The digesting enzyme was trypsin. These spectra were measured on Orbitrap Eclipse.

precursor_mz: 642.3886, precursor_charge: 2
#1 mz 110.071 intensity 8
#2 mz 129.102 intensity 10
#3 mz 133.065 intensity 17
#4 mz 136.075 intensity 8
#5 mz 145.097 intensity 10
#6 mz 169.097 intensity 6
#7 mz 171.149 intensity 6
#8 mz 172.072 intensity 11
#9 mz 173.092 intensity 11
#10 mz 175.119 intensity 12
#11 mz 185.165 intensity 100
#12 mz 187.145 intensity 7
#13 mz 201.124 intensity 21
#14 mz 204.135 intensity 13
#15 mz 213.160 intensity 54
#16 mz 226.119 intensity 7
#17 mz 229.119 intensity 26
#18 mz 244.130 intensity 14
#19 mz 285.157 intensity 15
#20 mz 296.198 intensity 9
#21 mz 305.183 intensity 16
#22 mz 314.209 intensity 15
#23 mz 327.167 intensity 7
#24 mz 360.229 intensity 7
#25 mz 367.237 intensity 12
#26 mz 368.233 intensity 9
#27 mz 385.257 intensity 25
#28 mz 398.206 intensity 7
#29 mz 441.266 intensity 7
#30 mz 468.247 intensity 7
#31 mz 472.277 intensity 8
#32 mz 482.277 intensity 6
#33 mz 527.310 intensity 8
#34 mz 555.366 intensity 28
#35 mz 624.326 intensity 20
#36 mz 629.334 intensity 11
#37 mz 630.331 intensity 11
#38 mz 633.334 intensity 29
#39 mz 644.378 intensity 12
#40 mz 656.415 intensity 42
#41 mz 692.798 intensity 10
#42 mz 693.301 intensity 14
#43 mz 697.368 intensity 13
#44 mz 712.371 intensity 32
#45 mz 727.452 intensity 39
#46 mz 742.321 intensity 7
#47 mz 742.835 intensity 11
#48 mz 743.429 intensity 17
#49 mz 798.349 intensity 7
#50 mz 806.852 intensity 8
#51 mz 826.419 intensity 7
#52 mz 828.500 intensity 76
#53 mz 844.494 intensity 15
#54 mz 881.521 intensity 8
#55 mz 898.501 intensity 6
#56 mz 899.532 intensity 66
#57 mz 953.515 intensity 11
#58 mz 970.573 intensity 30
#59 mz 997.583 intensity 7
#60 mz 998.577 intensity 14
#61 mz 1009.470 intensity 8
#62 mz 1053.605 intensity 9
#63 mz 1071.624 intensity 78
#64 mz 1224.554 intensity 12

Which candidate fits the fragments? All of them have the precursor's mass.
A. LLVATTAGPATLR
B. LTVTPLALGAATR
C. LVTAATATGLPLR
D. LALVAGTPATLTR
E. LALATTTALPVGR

C, that is, LVTAATATGLPLR. Counting the matched b and y ions gives 1 for A, 3 for B, 11 for C, 1 for D and 2 for E.

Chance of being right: 99%
Marked peaks:
m/z 145.097: int(TA-CO)
m/z 173.092: int(TA)
m/z 175.119: y1
m/z 185.165: a2
m/z 201.124: int(VT)
m/z 213.160: b2
m/z 226.119: int(TAA-H2O)
m/z 244.130: int(TAA)
m/z 296.198: b3-H2O
m/z 314.209: b3
m/z 367.237: b4-H2O
m/z 368.233: y3-NH3
m/z 385.257: y3
m/z 441.266: y9-H2O(2+)
m/z 527.310: y11-H2O(2+)
m/z 555.366: y5
m/z 656.415: y6
m/z 727.452: y7
m/z 828.500: y8
m/z 881.521: b10-H2O
m/z 899.532: b10
m/z 970.573: y10
m/z 1053.605: y11-H2O
m/z 1071.624: y11
Likely also present: IVVEVC[Carbamidomethyl]SQC[Carbamidomethyl]HPFYTGK, 3+, precursor 641.97. Ions: y2 204.135, y3 305.183, y4 468.247, y6 712.371, y8 1009.470, y10 1224.554